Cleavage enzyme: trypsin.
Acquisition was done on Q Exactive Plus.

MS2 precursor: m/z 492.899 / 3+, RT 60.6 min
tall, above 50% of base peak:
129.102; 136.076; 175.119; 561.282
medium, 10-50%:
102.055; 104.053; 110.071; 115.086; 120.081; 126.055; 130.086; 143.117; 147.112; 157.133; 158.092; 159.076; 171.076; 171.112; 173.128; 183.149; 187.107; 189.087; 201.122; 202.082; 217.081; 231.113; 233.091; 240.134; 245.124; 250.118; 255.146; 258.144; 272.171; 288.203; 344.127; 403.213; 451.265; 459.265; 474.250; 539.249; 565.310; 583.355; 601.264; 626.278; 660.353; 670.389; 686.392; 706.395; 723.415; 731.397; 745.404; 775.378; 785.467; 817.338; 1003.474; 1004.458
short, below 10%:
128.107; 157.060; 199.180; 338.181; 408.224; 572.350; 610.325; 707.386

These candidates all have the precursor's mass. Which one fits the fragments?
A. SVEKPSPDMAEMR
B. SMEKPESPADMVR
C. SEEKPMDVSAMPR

Result: C, SEEKPMDVSAMPR. b and y ion matches: 2 for A, 2 for B and 10 for C.

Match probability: 99%
Fragment assignments:
561.282: y5
175.119: y1
189.087: a2
474.250: y4
272.171: y2
217.081: b2
102.055: imm. E
817.338: b7
255.146: y2-NH3
1003.474: y9
240.134: int VSA-H2O
403.213: y3
344.127: int PMD
660.353: y6
104.053: imm. M
775.378: y7
258.144: int VSA
158.092: y1-NH3
601.264: int PMDVSA